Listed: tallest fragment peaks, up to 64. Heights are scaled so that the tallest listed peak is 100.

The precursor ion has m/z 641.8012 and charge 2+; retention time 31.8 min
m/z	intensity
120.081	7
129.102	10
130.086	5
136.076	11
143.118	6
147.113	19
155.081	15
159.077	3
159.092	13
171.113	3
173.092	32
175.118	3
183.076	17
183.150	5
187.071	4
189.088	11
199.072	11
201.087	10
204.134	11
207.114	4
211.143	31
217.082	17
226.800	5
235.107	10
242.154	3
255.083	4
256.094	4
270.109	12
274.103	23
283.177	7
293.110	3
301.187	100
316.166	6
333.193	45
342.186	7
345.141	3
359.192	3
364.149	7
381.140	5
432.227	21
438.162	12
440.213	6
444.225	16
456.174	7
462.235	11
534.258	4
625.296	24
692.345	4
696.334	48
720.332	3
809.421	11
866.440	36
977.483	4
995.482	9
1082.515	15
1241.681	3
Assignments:
129.102	y1-H2O
130.086	y1-NH3
136.076	immonium Y
143.118	int. GI-CO
147.113	y1
159.077	int. AS
159.092	immonium W
171.113	int. GI
173.092	a2
183.076	b2-H2O
187.071	int. EG
189.088	int. SE-CO
199.072	int. SE-H2O
201.087	b2
207.114	int. AY-CO
217.082	int. SE
235.107	int. AY
256.094	int. SEG-H2O
270.109	b3-H2O
274.103	int. SEG
316.166	y2-NH3
333.193	y2
345.141	int. ASEG
364.149	int. AYE
444.225	y3-H2O
456.174	b5-H2O
462.235	y3
625.296	y4
696.334	y5
809.421	y6
866.440	y7
995.482	y8
1082.515	y9
Top candidate: EASEGIAYEWK - firm, 99%
Calculated monoisotopic mass: 1281.5877 Da
Mass error: +0.1 ppm
Matched intensity: 63%
Bond coverage: 9 of 10
Observed mass: 1281.588 Da
Order taken from the database: E1-A2

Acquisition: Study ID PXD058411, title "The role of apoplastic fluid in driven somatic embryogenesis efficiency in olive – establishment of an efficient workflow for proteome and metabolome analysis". Sampled organism(s): Olea europaea subsp. europaea. Experimental condition: strain: cultivar Galega vulgar, embryogenic line; material: conditioned culture medium (secretome). Proteolytic enzyme: trypsin. What were the spectra measured on? Orbitrap Exploris 240.